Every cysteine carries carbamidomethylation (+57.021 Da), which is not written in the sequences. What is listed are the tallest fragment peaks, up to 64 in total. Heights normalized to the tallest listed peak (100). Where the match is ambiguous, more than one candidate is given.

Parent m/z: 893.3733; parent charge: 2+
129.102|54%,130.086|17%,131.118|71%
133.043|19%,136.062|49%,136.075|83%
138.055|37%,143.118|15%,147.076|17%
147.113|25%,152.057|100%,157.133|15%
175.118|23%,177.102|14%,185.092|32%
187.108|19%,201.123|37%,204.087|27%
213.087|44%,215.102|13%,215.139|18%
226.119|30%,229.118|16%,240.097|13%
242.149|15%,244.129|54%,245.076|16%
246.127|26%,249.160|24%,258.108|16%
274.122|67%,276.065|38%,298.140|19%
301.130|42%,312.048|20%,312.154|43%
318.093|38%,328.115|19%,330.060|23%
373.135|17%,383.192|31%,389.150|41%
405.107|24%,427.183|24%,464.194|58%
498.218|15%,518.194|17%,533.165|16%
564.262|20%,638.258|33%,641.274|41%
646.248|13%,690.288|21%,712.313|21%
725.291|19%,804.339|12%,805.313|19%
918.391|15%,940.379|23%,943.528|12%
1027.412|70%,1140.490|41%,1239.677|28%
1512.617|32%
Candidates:
1. LCDEQLSSQSHYDFG: 0.99
Modifications: only the fixed ones | Chemical formula: C75H108N20O29S | Theoretical neutral mass: 1784.7312 Da | Bond coverage: 9 of 14 | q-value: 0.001 | Organism: Mus musculus | Observed mass: 1784.732 Da | Residues the ladder does not order: L1-C2, H11-G15
Marked peaks: 133.04 = imm C(cam), 136.08 = imm Y, 246.13 = a2, 274.12 = b2, 373.14 = int(DEQ), 389.15 = b3, 405.11 = int(CDE), 427.18 = y7++, 518.19 = b4, 533.17 = int(CDEQ), 638.26 = y5, 646.25 = b5, 690.29 = y12-H2O++, 725.29 = y6, 940.38 = y8, 1027.41 = y9, 1140.49 = y10, 1512.62 = y13

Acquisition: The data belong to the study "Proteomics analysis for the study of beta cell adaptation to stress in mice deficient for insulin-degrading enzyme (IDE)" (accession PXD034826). The sample was obtained from Mus musculus. Sample conditions: strain: NOD; material: pancreatic islets. Proteolysis was carried out with trypsin. What were the spectra measured on? timsTOF. Charge deconvolution was applied to those fragments whose charge was readable.